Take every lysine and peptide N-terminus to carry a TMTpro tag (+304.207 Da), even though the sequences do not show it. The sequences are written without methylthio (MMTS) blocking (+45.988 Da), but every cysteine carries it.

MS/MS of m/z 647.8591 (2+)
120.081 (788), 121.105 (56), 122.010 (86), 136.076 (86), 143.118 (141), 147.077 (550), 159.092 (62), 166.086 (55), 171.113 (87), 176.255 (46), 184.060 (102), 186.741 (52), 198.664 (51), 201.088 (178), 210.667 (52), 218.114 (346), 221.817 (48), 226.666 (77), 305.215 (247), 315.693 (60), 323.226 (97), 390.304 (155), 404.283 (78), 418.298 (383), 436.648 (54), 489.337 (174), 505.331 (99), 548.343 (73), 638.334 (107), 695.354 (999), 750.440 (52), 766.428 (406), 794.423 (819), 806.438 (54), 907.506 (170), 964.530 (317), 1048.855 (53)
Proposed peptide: LACGVIGIAQ (firm)
Chemical formula: C50[13C]7H100N12[15N]2O15S2
Mass error: -5.6 ppm
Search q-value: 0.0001
Order not fixed by the main ion series: none
Matched peaks: 143.118 int(IG-28) | 147.077 y1 | 171.113 int(IG) | 201.088 y2-17 | 218.114 y2 | 305.215 whole tag | 390.304 a1 | 418.298 b1 | 489.337 b2 | 638.334 b3 | 695.354 b4 | 766.428 a5 | 794.423 b5 | 907.506 b6 | 964.530 b7

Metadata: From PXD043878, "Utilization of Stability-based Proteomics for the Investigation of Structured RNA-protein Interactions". This sample is of Homo sapiens origin. Experimental condition: strain: LNCaP; material: nuclear lysate. The protease here was trypsin. The instrument was Orbitrap Exploris 480, and the fragmentation method was HCD.